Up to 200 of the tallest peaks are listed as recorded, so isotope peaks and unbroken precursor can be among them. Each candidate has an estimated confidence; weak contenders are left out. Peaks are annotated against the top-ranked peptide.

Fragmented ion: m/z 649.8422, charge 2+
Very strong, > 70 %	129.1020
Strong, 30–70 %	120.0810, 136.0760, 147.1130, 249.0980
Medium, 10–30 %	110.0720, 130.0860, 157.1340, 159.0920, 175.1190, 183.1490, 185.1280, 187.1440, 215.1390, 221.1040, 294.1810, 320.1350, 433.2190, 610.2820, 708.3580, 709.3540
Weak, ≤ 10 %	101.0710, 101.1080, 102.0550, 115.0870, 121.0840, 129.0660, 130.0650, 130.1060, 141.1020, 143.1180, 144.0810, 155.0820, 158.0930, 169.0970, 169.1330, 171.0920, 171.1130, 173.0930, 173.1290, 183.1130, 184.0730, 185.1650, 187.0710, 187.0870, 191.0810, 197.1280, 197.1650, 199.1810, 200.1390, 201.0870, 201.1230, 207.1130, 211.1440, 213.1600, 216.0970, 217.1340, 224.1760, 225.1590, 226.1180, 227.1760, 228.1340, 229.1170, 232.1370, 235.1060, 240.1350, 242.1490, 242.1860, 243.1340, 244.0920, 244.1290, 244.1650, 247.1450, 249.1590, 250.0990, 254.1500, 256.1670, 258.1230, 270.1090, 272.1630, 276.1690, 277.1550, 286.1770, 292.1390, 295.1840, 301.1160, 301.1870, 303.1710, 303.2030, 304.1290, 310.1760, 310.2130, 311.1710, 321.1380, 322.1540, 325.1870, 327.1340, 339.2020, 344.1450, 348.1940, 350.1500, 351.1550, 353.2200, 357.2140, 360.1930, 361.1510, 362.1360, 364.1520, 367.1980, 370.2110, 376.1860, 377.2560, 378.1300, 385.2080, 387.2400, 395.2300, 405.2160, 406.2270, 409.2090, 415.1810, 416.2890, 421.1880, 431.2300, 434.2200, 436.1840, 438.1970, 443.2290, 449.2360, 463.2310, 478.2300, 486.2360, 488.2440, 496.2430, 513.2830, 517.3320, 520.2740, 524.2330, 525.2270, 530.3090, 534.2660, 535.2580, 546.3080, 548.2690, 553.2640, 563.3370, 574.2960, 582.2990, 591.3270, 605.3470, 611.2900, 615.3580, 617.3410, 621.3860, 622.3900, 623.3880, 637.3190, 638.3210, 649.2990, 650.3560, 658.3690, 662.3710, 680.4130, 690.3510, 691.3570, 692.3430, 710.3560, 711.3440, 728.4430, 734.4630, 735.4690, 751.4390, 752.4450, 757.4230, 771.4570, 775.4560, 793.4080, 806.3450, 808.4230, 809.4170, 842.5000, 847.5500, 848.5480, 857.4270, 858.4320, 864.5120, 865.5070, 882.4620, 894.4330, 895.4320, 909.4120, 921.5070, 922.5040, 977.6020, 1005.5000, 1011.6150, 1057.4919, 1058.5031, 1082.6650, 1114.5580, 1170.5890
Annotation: 147.11 = y1 +K, 294.18 = y2 +F, 409.21 = y3 +D, 524.23 = y4 +D, 637.32 = y5 +L, 708.36 = y6 +A, 894.43 = y7 +W, 1057.49 = y8 +Y, 1170.59 = y9 +L, 242.19 = b2 +KL, 591.33 = b4 +YW, 662.37 = b5 +A, 775.46 = b6 +L, 1005.50 = b8 +DD, 129.10 = y1-H2O, 130.09 = y1-NH3, 276.17 = y2-H2O, 277.16 = y2-NH3, 690.35 = y6-H2O, 224.18 = b2-H2O, 225.16 = b2-NH3, 387.24 = b3-H2O, 574.30 = b4-NH3, 101.11 = a1, 377.26 = a3, 563.34 = a4, 344.15 = internal LDD, 378.13 = internal DDF, 415.18 = internal ALDD, 421.19 = internal YWA, 463.23 = internal LYW, 486.24 = internal WALD, 120.08 = immonium F, 136.08 = immonium Y, 159.09 = immonium W, 121.08 = immonium F 13C, 130.11 = y1-H2O 13C, 295.18 = y2 13C, 638.32 = y5 13C, 895.43 = y7 13C, 1058.50 = y8 13C
Ranking:
- KLYWALDDFK (confident, 99%)
Modifications: none
Formula: C64H91N13O16
Error: -0.6 ppm
Share of listed intensity explained: 36%
Bonds covered: 9 of 9
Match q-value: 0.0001
Protein: Beta-apo-4'-carotenal oxygenase (ylo-1, Q1K615)
Location: 47-56
Protein's organism: Neurospora crassa
Residues the ladder does not order: none

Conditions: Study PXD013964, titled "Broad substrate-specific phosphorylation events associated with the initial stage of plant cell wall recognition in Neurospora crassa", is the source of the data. Sample from Neurospora crassa. The sample: strain: FGSC 2489; genotype: wild type; medium: Vogel's salts, pre-grown on 2% sucrose; treatment: glucomannodextrins; dose: 2 mM; time: 2 minute. Digestion: trypsin. The experiment used Q Exactive as its mass spectrometer.